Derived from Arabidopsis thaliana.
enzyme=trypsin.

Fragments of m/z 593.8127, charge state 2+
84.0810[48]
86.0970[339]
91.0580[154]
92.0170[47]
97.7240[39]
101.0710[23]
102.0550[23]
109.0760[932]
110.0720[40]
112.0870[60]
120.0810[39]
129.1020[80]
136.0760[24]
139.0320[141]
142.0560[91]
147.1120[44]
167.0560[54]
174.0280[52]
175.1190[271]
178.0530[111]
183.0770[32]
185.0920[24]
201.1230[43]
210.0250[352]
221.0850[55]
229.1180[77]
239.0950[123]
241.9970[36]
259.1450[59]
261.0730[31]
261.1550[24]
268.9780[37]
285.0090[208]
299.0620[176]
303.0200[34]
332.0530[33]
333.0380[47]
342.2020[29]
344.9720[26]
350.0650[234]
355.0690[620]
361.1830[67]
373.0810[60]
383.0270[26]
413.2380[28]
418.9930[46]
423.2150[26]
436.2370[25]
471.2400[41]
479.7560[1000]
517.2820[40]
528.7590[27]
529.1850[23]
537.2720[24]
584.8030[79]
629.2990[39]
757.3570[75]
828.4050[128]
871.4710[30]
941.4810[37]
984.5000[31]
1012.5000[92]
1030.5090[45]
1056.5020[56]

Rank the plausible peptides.
1. LDIAQERGER: high, 99%

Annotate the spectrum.
- y1, 175.1190
- y3, 361.1830
- y4, 517.2820
- y7++, 423.2150
- y8++, 479.7560
- y9++, 537.2720
- b2, 229.1180
- b3, 342.2020
- b4, 413.2380
- b9, 1012.5000
- y5-NH3, 629.2990
- y6-NH3, 757.3570
- y8-NH3, 941.4810
- y8-NH3++, 471.2400
- y9-NH3, 1056.5020
- y9-NH3++, 528.7590
- a2, 201.1230
- prec-H2O++, 584.8030
- immonium L/I, 86.0970
- immonium Q, 101.0710
- immonium E, 102.0550
- immonium R-NH3, 112.0870